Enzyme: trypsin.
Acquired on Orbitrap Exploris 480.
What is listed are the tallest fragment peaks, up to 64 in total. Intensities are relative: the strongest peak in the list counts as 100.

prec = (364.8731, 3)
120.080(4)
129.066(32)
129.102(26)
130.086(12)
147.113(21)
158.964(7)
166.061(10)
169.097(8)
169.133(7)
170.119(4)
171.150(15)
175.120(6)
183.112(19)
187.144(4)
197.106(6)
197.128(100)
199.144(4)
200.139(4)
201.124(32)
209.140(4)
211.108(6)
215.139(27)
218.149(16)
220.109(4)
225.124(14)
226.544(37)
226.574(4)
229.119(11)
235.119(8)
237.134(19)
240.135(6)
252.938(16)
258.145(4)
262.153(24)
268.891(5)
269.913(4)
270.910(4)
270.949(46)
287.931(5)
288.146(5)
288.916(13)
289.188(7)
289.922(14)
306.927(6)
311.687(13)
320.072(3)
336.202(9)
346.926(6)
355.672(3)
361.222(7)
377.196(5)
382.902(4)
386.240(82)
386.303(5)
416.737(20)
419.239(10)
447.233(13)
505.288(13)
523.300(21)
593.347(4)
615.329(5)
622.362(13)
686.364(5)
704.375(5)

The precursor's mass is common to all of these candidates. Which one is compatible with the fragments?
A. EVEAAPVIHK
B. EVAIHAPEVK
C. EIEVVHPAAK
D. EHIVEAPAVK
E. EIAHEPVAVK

Answer: C

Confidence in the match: 0.99
Assignments:
147.113	y1
218.149	y2
289.188	y3
386.240	y4
523.300	y5
262.153	y5^2
622.362	y6
311.687	y6^2
361.222	y7^2
129.102	y1-H2O
130.086	y1-NH3
200.139	y2-H2O
201.124	y2-NH3
416.737	y8-H2O^2
225.124	b2-H2O
215.139	a2
240.135	int(PAA)
336.202	int(VVH)
377.196	int(HPAA)